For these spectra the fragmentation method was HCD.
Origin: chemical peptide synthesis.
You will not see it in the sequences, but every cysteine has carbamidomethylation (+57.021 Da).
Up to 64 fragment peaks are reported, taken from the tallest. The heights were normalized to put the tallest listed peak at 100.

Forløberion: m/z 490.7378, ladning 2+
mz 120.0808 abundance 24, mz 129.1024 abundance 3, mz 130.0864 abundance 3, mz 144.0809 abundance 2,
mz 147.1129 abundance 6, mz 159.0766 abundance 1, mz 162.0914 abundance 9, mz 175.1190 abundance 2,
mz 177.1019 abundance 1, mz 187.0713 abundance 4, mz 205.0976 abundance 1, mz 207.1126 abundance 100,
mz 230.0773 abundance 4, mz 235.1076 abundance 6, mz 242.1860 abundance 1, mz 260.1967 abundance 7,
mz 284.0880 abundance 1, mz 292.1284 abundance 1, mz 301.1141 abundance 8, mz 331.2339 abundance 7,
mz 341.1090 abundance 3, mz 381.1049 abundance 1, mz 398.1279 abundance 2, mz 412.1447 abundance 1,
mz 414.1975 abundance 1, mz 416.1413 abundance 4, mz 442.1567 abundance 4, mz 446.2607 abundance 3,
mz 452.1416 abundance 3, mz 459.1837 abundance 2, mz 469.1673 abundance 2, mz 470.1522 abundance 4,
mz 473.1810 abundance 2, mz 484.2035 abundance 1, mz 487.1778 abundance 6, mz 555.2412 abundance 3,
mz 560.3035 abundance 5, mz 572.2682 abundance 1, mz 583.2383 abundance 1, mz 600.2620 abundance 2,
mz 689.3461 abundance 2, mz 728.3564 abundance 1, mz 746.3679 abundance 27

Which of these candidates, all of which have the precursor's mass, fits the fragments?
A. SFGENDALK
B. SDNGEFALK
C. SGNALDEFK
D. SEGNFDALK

Chosen: A (SFGENDALK). Matched b and y ions by option: 9 for A, 3 for B, 1 for C and 4 for D.

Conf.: very strong, 99%
What each peak is:
m/z 120.0808: immonium F
m/z 129.1024: y1-H2O
m/z 130.0864: y1-NH3
m/z 147.1129: y1
m/z 159.0766: internal GE-CO
m/z 177.1019: internal FG-CO
m/z 187.0713: internal GE
m/z 205.0976: internal FG
m/z 207.1126: a2
m/z 230.0773: internal ND
m/z 235.1076: b2
m/z 242.1860: y2-H2O
m/z 260.1967: y2
m/z 292.1284: b3
m/z 301.1141: internal GEN
m/z 331.2339: y3
m/z 414.1975: internal NDAL
m/z 416.1413: internal GEND
m/z 446.2607: y4
m/z 560.3035: y5
m/z 689.3461: y6
m/z 728.3564: y7-H2O
m/z 746.3679: y7